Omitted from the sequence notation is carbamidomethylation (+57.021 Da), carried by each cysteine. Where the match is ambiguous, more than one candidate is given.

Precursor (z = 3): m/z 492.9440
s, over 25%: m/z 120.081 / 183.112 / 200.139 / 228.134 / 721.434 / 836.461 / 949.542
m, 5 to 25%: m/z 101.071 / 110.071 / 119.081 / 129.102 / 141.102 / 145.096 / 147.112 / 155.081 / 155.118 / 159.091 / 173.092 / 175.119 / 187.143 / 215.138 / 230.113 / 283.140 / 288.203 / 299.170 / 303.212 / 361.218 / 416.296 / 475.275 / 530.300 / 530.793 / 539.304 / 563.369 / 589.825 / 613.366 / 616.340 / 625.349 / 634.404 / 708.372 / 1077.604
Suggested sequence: NLATQLDSAFIRK [0.99]
Calculated monoisotopic mass: 1475.8096 Da
Precursor mass error: +0.4 ppm
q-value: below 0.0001
Protein: Aldehyde dehydrogenase family 3 member B1 (Aldh3b1, Q80VQ0)
Position in protein: 90-102
Neutral mass: 1475.810 Da
Residues whose order the peaks leave open: N1-L2
Ion assignments: 147.112 (y1), 303.212 (y2), 416.296 (y3), 563.369 (y4), 634.404 (y5), 721.434 (y6), 361.218 (y6^2), 836.461 (y7), 949.542 (y8), 475.275 (y8^2), 1077.604 (y9), 539.304 (y9^2), 589.825 (y10^2), 625.349 (y11^2), 228.134 (b2), 299.170 (b3), 129.102 (y1-18), 530.300 (y9-18^2), 530.793 (y9-17^2), 616.340 (y11-18^2), 200.139 (a2), 145.096 (internal AT-28), 155.081 (internal AT-18), 173.092 (internal AT), 230.113 (internal TQ), 101.071 (Q immonium), 120.081 (F immonium)

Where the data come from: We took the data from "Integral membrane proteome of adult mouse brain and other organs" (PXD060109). Material from Mus musculus was analysed. Sample conditions: genotype: wild type; material: spleen; extract: integral membrane fraction (carbonate-extracted); time: adult. Digestion enzyme: trypsin.